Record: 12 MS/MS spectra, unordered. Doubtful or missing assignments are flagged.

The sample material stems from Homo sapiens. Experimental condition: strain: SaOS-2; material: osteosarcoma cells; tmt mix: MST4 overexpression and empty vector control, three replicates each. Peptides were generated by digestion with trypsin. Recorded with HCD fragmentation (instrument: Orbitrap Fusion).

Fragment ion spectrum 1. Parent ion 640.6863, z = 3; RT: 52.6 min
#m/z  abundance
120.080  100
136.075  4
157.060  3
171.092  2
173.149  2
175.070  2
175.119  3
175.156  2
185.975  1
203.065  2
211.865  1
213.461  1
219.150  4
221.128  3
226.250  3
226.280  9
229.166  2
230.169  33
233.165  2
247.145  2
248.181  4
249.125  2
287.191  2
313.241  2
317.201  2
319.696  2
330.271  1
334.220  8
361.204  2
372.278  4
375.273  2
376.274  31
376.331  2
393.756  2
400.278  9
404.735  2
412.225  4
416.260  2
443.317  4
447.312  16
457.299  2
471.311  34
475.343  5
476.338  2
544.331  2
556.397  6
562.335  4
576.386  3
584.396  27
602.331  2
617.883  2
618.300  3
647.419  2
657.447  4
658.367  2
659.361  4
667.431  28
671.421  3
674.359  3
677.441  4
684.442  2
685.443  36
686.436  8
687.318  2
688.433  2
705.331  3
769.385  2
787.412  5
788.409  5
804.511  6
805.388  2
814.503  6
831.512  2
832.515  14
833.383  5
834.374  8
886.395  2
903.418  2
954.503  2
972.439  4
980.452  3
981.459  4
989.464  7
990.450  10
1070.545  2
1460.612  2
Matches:
- (+229.16)-GLAITFVS(-18.01)DENDAK(+229.16)	0.45
- (+229.16)-GLAITFVSDE(-18.01)NDAK(+229.16)	0.25
- (+229.16)-GLAITFVSD(-18.01)ENDAK(+229.16)	0.10
- (+229.16)-GLAITFVSDEND(-18.01)AK(+229.16)	0.05
Same sequence; the site is what is uncertain.
Marked peaks (first sequence):
m/z 120.080: immonium F
m/z 219.150: FV-CO internal
m/z 221.128: TF-CO internal
m/z 230.169: intact tag
m/z 247.145: FV internal
m/z 249.125: TF internal
m/z 287.191: b(1)
m/z 372.278: a(2)
m/z 376.274: y(1)
m/z 400.278: b(2)
m/z 443.317: a(3)
m/z 447.312: y(2)
m/z 471.311: b(3)
m/z 544.331: y(3)-H2O
m/z 556.397: a(4)
m/z 562.335: y(3)
m/z 584.396: b(4)
m/z 657.447: a(5)
m/z 658.367: y(4)-H2O
m/z 667.431: b(5)-H2O
m/z 685.443: b(5)
m/z 787.412: y(5)-H2O
m/z 804.511: a(6)
m/z 814.503: b(6)-H2O
m/z 832.515: b(6)
m/z 903.418: y(6)-NH3
m/z 972.439: y(7)-NH3
m/z 989.464: y(7)

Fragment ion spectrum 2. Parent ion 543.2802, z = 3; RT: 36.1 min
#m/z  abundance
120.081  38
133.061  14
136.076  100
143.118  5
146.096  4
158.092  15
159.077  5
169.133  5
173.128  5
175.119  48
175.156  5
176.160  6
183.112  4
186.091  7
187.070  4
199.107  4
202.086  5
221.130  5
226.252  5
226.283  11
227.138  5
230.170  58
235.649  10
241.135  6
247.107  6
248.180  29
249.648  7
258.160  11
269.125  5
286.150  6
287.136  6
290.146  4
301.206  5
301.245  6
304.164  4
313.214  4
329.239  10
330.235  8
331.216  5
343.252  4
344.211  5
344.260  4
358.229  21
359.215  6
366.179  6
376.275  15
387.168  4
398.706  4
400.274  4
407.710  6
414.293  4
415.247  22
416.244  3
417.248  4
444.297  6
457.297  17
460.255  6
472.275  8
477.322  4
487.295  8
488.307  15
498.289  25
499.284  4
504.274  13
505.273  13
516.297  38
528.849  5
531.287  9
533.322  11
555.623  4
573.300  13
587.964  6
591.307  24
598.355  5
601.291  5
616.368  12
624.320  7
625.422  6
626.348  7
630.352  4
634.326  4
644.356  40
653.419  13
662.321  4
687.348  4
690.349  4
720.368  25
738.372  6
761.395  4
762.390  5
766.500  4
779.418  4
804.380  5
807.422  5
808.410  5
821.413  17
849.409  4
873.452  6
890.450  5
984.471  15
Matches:
- (+229.16)-QGTQYT(-18.01)FSSIER	0.60
- (+229.16)-QGTQYTFS(-18.01)SIER	0.25
- anything else	0.15
Same sequence; the site is what is uncertain.
Protein's organism: Homo sapiens
Marked peaks (first sequence):
m/z 120.081: immonium F
m/z 136.076: immonium Y
m/z 158.092: y(1)-NH3
m/z 159.077: GT internal
m/z 175.119: y(1)
m/z 230.170: intact tag
m/z 247.107: YT(-18.01) internal
m/z 286.150: y(2)-H2O
m/z 287.136: y(2)-NH3
m/z 304.164: y(2)
m/z 330.235: a(1)
m/z 358.229: b(1)
m/z 415.247: b(2)
m/z 417.248: y(3)
m/z 488.307: a(3)
m/z 498.289: b(3)-H2O
m/z 504.274: y(4)
m/z 516.297: b(3)
m/z 573.300: y(5)-H2O
m/z 591.307: y(5)
m/z 626.348: b(4)-H2O
m/z 644.356: b(4)
m/z 720.368: y(6)-H2O
m/z 738.372: y(6)
m/z 779.418: a(5)
m/z 804.380: y(7)-NH3
m/z 807.422: b(5)
m/z 821.413: y(7)
m/z 890.450: b(6)
m/z 984.471: y(8)

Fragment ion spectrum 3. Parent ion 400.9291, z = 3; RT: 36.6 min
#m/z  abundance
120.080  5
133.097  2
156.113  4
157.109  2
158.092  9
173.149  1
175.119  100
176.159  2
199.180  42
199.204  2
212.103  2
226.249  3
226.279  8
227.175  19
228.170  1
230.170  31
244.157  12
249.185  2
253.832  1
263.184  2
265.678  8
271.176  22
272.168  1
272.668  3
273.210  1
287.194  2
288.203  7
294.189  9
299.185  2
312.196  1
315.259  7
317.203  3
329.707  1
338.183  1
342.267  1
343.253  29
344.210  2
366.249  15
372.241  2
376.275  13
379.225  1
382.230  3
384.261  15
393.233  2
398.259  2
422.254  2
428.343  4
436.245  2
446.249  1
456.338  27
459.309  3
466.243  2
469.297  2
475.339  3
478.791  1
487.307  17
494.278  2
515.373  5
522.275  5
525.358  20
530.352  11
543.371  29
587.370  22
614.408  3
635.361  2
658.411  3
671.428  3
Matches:
- (+229.16)-LLSAGAT(-18.01)K(+229.16)	0.90
Modifications: a TMT 6/10/11-plex tag on the N-terminus, dehydration on T7 and a TMT 6/10/11-plex tag on K8
Theoretical neutral mass: 1199.7644 Da
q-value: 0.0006
Protein's organism: Homo sapiens
Residues the ladder does not order: none
Marked peaks:
m/z 212.103: GAT(-18.01) internal
m/z 230.170: intact tag
m/z 265.678: y(3)^2
m/z 294.189: y(4)^2
m/z 315.259: a(1)
m/z 329.707: y(5)^2
m/z 343.253: b(1)
m/z 376.275: y(1)
m/z 428.343: a(2)
m/z 456.338: b(2)
m/z 459.309: y(2)
m/z 515.373: a(3)
m/z 525.358: b(3)-H2O
m/z 530.352: y(3)
m/z 543.371: b(3)
m/z 587.370: y(4)
m/z 614.408: b(4)
m/z 658.411: y(5)
m/z 671.428: b(5)

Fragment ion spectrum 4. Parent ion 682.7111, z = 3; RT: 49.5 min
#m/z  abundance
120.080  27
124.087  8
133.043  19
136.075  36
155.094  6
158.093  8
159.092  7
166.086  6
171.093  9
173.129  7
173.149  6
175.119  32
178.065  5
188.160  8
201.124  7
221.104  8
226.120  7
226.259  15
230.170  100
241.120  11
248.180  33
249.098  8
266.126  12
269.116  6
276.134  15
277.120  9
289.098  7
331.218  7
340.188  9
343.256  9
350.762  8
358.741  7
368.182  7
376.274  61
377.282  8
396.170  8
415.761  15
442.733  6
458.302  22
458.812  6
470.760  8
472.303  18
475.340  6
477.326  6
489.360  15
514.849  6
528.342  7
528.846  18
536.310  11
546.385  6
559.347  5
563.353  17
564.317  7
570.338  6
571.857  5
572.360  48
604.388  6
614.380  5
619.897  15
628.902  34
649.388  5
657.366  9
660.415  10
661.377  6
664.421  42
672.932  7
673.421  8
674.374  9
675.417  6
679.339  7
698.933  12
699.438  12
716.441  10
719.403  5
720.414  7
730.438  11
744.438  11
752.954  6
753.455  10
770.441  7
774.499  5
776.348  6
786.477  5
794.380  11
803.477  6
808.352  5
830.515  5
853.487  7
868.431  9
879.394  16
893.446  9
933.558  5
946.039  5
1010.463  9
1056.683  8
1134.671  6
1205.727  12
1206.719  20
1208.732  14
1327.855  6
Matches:
- (+229.16)-K(+229.16)ENLLSLAC(+57.02)QHQF	0.99
Modifications: a TMT 6/10/11-plex tag on the N-terminus, a TMT 6/10/11-plex tag on K1 and carbamidomethylation on C9
Theoretical neutral mass: 2045.1134 Da
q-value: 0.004
Protein's organism: Homo sapiens
Residues the ladder does not order: K1-E2, Q10-Q12
Marked peaks:
m/z 120.080: immonium F
m/z 133.043: immonium C(cam)
m/z 166.086: y(1)
m/z 230.170: intact tag
m/z 276.134: y(2)-H2O
m/z 277.120: y(2)-NH3
m/z 358.741: b(2)^2
m/z 415.761: b(3)^2
m/z 472.303: b(4)^2
m/z 528.846: b(5)^2
m/z 563.353: b(6)-H2O^2
m/z 572.360: b(6)^2
m/z 619.897: b(7)-H2O^2
m/z 628.902: b(7)^2
m/z 664.421: b(8)^2
m/z 699.438: b(2)-NH3
m/z 744.438: b(9)^2
m/z 830.515: b(3)
m/z 1056.683: b(5)

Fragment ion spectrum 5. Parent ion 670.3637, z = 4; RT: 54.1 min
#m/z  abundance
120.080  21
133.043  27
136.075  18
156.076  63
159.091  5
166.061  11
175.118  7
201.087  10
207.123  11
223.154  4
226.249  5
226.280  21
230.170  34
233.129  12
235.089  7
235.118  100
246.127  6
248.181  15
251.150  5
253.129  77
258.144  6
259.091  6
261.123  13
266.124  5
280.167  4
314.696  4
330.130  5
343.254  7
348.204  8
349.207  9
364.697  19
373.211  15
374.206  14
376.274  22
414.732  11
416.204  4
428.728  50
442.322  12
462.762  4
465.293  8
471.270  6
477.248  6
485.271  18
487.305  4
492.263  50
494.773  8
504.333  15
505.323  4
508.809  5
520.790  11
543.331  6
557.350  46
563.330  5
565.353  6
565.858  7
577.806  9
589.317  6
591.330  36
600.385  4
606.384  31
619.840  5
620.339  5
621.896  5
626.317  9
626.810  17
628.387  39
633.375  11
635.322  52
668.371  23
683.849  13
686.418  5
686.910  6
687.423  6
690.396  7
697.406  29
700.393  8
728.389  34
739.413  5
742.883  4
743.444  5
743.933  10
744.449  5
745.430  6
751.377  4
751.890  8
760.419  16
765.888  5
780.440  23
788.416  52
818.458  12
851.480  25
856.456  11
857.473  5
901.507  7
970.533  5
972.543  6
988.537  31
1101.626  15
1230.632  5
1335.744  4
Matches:
- (+229.16)-LVN(+0.98)AC(+57.02)LAEELPHIHAFEQK(+229.16)	0.99
Modifications: a TMT 6/10/11-plex tag on the N-terminus, deamidation on N3, carbamidomethylation on C5 and a TMT 6/10/11-plex tag on K19
Theoretical neutral mass: 2677.4304 Da
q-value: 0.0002
Protein's organism: Homo sapiens
Residues the ladder does not order: none
Marked peaks:
m/z 120.080: immonium F
m/z 133.043: immonium C(cam)
m/z 230.170: intact tag
m/z 330.130: AEE internal
m/z 343.254: b(1)
m/z 348.204: LPH internal
m/z 376.274: y(1)
m/z 442.322: b(2)
m/z 477.248: ELPH internal
m/z 487.305: y(2)-NH3
m/z 494.773: y(6)^2
m/z 504.333: y(2)
m/z 557.350: b(3)
m/z 619.840: y(8)^2
m/z 620.339: y(8)^2+i
m/z 628.387: b(4)
m/z 633.375: y(3)
m/z 668.371: y(9)^2
m/z 760.419: a(5)
m/z 780.440: y(4)
m/z 788.416: b(5)
m/z 851.480: y(5)
m/z 901.507: b(6)
m/z 970.533: y(6)-H2O
m/z 972.543: b(7)
m/z 988.537: y(6)
m/z 1101.626: y(7)
m/z 1230.632: b(9)
m/z 1335.744: y(9)

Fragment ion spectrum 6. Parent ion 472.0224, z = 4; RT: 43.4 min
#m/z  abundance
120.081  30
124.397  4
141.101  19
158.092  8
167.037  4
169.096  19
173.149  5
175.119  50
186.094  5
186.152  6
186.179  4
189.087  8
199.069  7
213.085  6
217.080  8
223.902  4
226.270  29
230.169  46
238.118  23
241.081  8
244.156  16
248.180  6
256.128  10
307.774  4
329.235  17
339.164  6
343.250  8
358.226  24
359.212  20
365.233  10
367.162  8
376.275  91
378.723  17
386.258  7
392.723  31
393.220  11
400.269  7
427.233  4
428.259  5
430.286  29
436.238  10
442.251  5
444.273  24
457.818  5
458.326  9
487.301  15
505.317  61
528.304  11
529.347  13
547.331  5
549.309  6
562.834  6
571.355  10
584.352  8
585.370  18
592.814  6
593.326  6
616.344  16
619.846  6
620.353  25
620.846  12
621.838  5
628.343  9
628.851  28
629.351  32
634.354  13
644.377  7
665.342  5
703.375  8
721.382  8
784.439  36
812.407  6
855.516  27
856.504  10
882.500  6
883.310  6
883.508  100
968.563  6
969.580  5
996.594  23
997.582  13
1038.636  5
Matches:
- (+229.16)-VTVDT(-18.01)GVIPASEEK(+229.16)	0.85
- anything else	0.15
Modifications: a TMT 6/10/11-plex tag on the N-terminus, dehydration on T5 and a TMT 6/10/11-plex tag on K14
Theoretical neutral mass: 1884.0610 Da
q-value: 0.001
Protein's organism: Homo sapiens
Residues the ladder does not order: T5-G6, P9-A10
Marked peaks:
m/z 230.169: intact tag
m/z 238.118: PAS-H2O internal
m/z 244.156: y(2)-H2O^2
m/z 256.128: PAS internal
m/z 329.235: b(1)
m/z 376.275: y(1)
m/z 430.286: b(2)
m/z 436.238: y(6)-H2O^2
m/z 487.301: y(2)-H2O
m/z 505.317: y(2)
m/z 529.347: b(3)
m/z 616.344: y(3)-H2O
m/z 634.354: y(3)
m/z 644.377: b(4)
m/z 703.375: y(4)-H2O
m/z 721.382: y(4)
m/z 784.439: b(6)
m/z 855.516: a(7)
m/z 883.508: b(7)
m/z 996.594: b(8)

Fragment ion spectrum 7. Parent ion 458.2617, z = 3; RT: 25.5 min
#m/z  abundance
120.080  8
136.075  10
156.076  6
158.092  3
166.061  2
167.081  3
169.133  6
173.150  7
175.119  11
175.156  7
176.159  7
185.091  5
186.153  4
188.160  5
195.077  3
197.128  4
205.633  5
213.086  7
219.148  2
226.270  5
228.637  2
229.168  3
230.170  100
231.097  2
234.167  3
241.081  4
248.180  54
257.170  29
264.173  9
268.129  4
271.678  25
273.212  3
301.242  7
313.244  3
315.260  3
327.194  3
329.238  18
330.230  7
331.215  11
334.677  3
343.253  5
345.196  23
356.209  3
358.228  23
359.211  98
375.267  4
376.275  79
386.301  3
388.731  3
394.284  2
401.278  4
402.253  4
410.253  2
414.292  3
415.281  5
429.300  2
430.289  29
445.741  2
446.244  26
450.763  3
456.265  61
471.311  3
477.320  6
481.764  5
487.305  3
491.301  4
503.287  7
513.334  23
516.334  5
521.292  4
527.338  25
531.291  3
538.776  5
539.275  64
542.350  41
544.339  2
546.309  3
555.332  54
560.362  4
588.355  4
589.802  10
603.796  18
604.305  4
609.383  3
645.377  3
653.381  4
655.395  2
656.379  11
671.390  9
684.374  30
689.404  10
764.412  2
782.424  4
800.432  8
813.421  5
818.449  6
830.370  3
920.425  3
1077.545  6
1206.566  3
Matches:
- (+229.16)-EPVEET(-18.01)TK(+229.16)	0.85
- anything else	0.15
Modifications: a TMT 6/10/11-plex tag on the N-terminus, dehydration on T6 and a TMT 6/10/11-plex tag on K8
Theoretical neutral mass: 1371.7651 Da
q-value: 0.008
Protein's organism: Homo sapiens
Residues the ladder does not order: none
Marked peaks:
m/z 230.170: intact tag
m/z 271.678: y(3)-H2O^2
m/z 331.215: a(1)
m/z 359.211: b(1)
m/z 376.275: y(1)
m/z 456.265: b(2)
m/z 477.320: y(2)
m/z 527.338: a(3)
m/z 542.350: y(3)-H2O
m/z 555.332: b(3)
m/z 560.362: y(3)
m/z 656.379: a(4)
m/z 671.390: y(4)-H2O
m/z 684.374: b(4)
m/z 689.404: y(4)
m/z 800.432: y(5)-H2O
m/z 813.421: b(5)
m/z 818.449: y(5)

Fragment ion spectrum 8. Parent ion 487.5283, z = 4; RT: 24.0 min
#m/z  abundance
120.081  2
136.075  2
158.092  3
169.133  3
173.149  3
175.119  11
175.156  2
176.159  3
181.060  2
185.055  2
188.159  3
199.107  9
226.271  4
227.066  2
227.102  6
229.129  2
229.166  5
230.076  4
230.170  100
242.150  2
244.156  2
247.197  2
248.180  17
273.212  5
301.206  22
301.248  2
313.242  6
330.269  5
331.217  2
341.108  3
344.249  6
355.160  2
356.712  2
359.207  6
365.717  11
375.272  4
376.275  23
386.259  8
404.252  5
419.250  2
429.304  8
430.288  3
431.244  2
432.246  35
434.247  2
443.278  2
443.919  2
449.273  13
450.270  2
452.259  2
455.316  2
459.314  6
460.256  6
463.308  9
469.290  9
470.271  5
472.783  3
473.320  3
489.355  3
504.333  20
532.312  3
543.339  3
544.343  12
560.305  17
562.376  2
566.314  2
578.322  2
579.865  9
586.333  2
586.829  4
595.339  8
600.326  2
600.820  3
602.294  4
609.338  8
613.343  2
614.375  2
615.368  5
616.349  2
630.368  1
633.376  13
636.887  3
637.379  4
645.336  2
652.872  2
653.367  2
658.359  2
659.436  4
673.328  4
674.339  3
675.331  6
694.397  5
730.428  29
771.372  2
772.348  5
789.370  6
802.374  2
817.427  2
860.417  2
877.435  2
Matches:
- (+229.16)-AMQN(+0.98)NAK(+229.16)PEQK(+229.16)	0.65
- (+229.16)-AMQNN(+0.98)AK(+229.16)PEQK(+229.16)	0.30
Same sequence; the site is what is uncertain.
Protein's organism: Homo sapiens
Marked peaks (first sequence):
m/z 199.107: PE-CO internal
m/z 227.102: PE internal
m/z 230.076: N(+0.98)N internal
m/z 230.170: intact tag
m/z 244.156: y(2)-NH3^2
m/z 273.212: a(1)
m/z 301.206: b(1)
m/z 355.160: PEQ internal
m/z 356.712: y(4)-H2O^2
m/z 365.717: y(4)^2
m/z 376.275: y(1)
m/z 404.252: a(2)
m/z 429.304: AK(+229.16) internal
m/z 432.246: b(2)
m/z 455.316: K(+229.16)P internal
m/z 504.333: y(2)
m/z 532.312: a(3)
m/z 544.343: y(5)^2
m/z 560.305: b(3)
m/z 579.865: y(6)^2
m/z 600.820: b(7)-NH3^2
m/z 609.338: b(7)^2
m/z 615.368: y(3)-H2O
m/z 616.349: y(3)-NH3
m/z 633.376: y(3)
m/z 636.887: y(7)^2
m/z 675.331: b(4)
m/z 694.397: y(8)^2
m/z 730.428: y(4)
m/z 772.348: b(5)-NH3
m/z 789.370: b(5)
m/z 860.417: b(6)

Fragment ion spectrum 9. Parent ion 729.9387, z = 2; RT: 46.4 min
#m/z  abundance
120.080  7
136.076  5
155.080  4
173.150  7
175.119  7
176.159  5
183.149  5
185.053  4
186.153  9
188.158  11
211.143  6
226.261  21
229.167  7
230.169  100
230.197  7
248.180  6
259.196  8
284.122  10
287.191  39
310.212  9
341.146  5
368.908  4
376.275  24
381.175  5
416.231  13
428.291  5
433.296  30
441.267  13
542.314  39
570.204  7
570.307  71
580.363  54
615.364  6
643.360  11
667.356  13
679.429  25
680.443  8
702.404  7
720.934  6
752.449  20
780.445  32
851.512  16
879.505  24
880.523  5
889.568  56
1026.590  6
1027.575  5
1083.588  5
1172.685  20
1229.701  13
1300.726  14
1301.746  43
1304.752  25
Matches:
- (+229.16)-GPGEPLVFGK(+229.16)	0.99
Modifications: a TMT 6/10/11-plex tag on the N-terminus and a TMT 6/10/11-plex tag on K10
Theoretical neutral mass: 1457.8648 Da
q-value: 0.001
Protein's organism: Homo sapiens
Residues the ladder does not order: P2-G3
Marked peaks:
m/z 120.080: immonium F
m/z 155.080: PG internal
m/z 183.149: PL-CO internal
m/z 211.143: PL internal
m/z 230.169: intact tag
m/z 259.196: a(1)
m/z 284.122: PGE internal
m/z 287.191: b(1)
m/z 310.212: PLV internal
m/z 376.275: y(1)
m/z 381.175: PGEP internal
m/z 433.296: y(2)
m/z 441.267: b(3)
m/z 542.314: a(4)
m/z 570.307: b(4)
m/z 580.363: y(3)
m/z 667.356: b(5)
m/z 679.429: y(4)
m/z 720.934: precursor-H2O^2
m/z 752.449: a(6)
m/z 780.445: b(6)
m/z 851.512: a(7)
m/z 879.505: b(7)
m/z 889.568: y(6)
m/z 1026.590: b(8)
m/z 1083.588: b(9)
m/z 1172.685: y(9)

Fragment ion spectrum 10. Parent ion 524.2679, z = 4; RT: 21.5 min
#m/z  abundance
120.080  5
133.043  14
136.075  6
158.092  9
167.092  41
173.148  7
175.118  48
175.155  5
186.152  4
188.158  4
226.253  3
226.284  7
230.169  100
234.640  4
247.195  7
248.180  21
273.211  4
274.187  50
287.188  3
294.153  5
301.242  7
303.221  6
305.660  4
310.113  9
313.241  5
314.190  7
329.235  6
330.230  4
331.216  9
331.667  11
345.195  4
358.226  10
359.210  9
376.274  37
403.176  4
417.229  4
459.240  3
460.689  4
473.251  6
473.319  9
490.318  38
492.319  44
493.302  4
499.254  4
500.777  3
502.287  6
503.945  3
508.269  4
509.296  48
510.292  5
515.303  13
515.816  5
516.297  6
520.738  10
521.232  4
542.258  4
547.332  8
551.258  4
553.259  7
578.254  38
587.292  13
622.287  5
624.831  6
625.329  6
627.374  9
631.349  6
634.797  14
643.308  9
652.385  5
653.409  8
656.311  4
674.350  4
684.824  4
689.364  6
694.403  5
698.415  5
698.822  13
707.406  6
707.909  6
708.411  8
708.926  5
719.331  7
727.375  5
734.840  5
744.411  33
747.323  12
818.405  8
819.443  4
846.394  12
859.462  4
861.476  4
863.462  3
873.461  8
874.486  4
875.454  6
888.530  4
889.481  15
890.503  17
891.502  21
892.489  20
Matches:
- (+229.16)-QDNC(+57.02)VH(+57.02)DLQAHNK(+229.16)	0.75
- anything else	0.25
Marked peaks:
m/z 133.043: immonium C(cam)
m/z 230.169: intact tag
m/z 314.190: y(3)^2
m/z 330.230: a(1)
m/z 358.226: b(1)
m/z 376.274: y(1)
m/z 473.251: b(2)
m/z 490.318: y(2)
m/z 520.738: b(6)^2
m/z 578.254: b(7)^2
m/z 587.292: b(3)
m/z 624.831: y(8)^2
m/z 625.329: y(8)^2+i
m/z 627.374: y(3)
m/z 634.797: b(8)^2
m/z 698.415: y(4)
m/z 698.822: b(9)^2
m/z 719.331: a(4)
m/z 747.323: b(4)
m/z 846.394: b(5)

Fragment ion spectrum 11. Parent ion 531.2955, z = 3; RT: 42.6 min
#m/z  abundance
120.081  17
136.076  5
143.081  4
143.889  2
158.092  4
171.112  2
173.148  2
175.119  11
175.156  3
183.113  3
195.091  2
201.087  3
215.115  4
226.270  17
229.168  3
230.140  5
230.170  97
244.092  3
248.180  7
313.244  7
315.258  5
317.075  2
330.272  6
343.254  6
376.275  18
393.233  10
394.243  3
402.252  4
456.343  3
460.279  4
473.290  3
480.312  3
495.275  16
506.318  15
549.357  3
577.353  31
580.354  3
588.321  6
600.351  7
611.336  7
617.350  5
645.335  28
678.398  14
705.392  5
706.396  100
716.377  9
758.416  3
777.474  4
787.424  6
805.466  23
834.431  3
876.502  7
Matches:
- (+229.16)-YLAEVAAGDD(-18.01)K(+229.16)	0.60
- (+229.16)-YLAEVAAGD(-18.01)DK(+229.16)	0.30
Same sequence; the site is what is uncertain.
Protein's organism: Homo sapiens
Marked peaks (first sequence):
m/z 136.076: immonium Y
m/z 143.081: AA internal
m/z 171.112: VA internal
m/z 201.087: AE internal
m/z 230.170: intact tag
m/z 244.092: AGD internal
m/z 376.275: y(1)
m/z 393.233: b(1)
m/z 473.290: y(2)
m/z 506.318: b(2)
m/z 549.357: a(3)
m/z 577.353: b(3)
m/z 588.321: y(3)
m/z 645.335: y(4)
m/z 678.398: a(4)
m/z 706.396: b(4)
m/z 716.377: y(5)
m/z 777.474: a(5)
m/z 805.466: b(5)
m/z 876.502: b(6)

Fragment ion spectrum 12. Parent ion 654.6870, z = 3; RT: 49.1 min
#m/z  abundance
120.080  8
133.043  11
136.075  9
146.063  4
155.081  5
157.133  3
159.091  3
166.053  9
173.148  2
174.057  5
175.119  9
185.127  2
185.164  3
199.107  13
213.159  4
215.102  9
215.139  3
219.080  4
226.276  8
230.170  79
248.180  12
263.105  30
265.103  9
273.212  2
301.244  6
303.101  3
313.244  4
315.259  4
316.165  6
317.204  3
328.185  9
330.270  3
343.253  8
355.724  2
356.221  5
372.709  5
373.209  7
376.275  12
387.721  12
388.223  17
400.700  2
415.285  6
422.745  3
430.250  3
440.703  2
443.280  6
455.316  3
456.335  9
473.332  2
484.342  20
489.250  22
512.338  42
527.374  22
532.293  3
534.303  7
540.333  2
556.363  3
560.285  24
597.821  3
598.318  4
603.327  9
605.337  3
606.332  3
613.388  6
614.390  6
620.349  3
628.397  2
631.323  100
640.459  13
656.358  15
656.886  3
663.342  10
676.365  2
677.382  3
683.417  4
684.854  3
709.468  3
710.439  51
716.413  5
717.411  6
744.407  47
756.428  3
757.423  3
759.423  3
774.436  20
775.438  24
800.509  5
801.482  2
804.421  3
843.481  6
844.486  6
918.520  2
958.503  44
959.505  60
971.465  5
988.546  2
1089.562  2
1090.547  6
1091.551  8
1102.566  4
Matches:
- (+229.16)-SGDAAIVDMVPGK(+229.16)PM(+15.99)	0.98
Modifications: a TMT 6/10/11-plex tag on the N-terminus, a TMT 6/10/11-plex tag on K13 and oxidation on M15
Theoretical neutral mass: 1961.0368 Da
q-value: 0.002
Residues the ladder does not order: G2-D3, M9-V10, G12-K13
Marked peaks:
m/z 166.053: y(1)
m/z 199.107: y(2)-CH4SO
m/z 230.170: intact tag
m/z 263.105: y(2)
m/z 317.204: b(1)
m/z 328.185: IVD internal
m/z 355.724: y(5)-CH4SO^2
m/z 387.721: y(5)^2
m/z 489.250: b(3)
m/z 512.338: PGK(+229.16) internal
m/z 532.293: a(4)
m/z 556.363: y(3)-CH4SO
m/z 560.285: b(4)
m/z 603.327: a(5)
m/z 613.388: y(4)-CH4SO
m/z 631.323: b(5)
m/z 677.382: y(4)
m/z 710.439: y(5)-CH4SO
m/z 716.413: a(6)
m/z 744.407: b(6)
m/z 774.436: y(5)
m/z 843.481: b(7)
m/z 844.486: b(7)+i
m/z 958.503: b(8)